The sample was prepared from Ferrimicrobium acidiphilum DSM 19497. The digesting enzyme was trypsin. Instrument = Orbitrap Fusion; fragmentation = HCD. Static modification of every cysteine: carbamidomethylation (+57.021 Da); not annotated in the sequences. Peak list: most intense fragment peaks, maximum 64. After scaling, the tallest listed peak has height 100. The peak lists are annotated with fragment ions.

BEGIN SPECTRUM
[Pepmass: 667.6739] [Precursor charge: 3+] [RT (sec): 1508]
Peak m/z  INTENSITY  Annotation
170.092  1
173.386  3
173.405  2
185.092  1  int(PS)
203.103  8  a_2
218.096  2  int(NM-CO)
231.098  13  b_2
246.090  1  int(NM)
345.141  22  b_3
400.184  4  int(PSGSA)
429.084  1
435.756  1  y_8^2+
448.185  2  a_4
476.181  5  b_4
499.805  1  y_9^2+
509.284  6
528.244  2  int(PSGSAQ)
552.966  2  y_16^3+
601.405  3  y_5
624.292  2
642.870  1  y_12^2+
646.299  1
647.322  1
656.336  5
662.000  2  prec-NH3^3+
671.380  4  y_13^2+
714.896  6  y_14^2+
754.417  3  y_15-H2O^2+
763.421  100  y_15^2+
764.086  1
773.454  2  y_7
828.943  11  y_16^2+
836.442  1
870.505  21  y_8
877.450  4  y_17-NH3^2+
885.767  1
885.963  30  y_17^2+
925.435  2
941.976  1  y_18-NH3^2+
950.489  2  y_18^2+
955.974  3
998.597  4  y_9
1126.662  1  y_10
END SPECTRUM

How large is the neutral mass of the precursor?
Using (m/z − 1.00728) × 3, the mass is 2000.000 Da.

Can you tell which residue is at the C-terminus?
Arginine (R).

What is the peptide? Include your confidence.
TENMPSGSAQKPGDVLITR
ID confidence: 0.99
Not ruled out: n/a